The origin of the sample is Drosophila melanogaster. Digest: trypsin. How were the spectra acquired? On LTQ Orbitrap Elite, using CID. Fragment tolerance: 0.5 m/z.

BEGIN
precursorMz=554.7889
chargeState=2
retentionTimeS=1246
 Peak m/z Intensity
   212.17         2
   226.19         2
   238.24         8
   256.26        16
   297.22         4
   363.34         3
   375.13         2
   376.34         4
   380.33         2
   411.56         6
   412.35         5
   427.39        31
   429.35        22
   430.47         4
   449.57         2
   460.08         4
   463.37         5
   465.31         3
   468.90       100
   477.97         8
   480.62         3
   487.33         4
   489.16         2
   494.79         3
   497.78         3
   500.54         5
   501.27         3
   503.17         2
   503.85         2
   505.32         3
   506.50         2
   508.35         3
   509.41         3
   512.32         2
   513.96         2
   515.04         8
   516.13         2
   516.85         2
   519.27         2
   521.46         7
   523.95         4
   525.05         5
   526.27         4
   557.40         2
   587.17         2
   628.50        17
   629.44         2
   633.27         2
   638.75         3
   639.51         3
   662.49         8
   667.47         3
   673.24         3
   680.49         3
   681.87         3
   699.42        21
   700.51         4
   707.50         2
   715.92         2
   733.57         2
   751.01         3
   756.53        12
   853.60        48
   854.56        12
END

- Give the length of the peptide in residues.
  A total of 13 residues.

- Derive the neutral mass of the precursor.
  Using (m/z − 1.00728) × 2, the mass is 1107.563 Da.

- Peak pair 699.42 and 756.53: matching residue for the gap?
  Taking the difference yields 57.11, in agreement with glycine (G), residue mass 57.02.

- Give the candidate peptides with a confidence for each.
  PGTPGAAGAPGQK, secure, 99%

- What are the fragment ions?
  468.90 [y11-H2O++]; 853.60 [y10]; 427.39 [y10++]; 429.35 [y4]; 699.42 [y8]; 628.50 [y7]; 256.26 [b3]; 854.56 [y10 isotope]; 756.53 [y9]; 477.97 [y11++]; 662.49 [b9-H2O]; 238.24 [b3-H2O]; 463.37 [b6-H2O]; 500.54 [y5]; 430.47 [y4 isotope]; 700.51 [y8 isotope]; 680.49 [b9]; 629.44 [y7 isotope]; 557.40 [y6]

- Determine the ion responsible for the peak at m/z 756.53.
  m/z 756.53: y9, the last 9 residues (GAAGAPGQK), charge 1+.